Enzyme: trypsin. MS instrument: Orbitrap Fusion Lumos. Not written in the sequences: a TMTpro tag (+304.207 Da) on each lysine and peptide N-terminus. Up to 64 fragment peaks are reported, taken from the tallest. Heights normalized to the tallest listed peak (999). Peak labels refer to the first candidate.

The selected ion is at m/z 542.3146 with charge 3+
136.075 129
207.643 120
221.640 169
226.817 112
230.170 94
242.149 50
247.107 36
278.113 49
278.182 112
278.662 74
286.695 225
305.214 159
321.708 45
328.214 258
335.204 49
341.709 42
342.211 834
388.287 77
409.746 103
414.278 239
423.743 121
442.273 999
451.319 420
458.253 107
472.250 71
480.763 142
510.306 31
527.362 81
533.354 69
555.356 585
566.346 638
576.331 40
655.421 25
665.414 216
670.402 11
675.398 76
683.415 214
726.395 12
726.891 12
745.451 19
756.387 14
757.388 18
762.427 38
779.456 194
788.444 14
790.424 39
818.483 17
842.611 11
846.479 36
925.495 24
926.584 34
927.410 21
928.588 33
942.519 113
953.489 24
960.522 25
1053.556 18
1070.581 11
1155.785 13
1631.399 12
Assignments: 451.319: y1+ +K, 566.346: y2+ +D, 665.414: y3+ +V, 779.456: y4+ +N, 942.519: y5+ +Y, 1070.581: y6+ +Q, 442.273: b1+ +H, 221.640: b1++, 555.356: b2+ +L, 278.182: b2++, 683.415: b3+ +Q, 342.211: b3++, 846.479: b4+ +Y, 423.743: b4++, 960.522: b5+ +N, 480.763: b5++, 762.427: y4-NH3+, 925.495: y5-NH3+, 1053.556: y6-NH3+, 472.250: b5-NH3++, 414.278: a1+, 527.362: a2+, 655.421: a3+, 818.483: a4+, 242.149: internal LQ, 278.113: internal YN, 136.075: Y immonium, 305.214: intact tag
Best candidate: HLQYNVDK (near certain, 99%)
Formula: C61[13C]14H119N15[15N]4O20; Intensity explained: 76%; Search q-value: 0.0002; Order taken from the database: none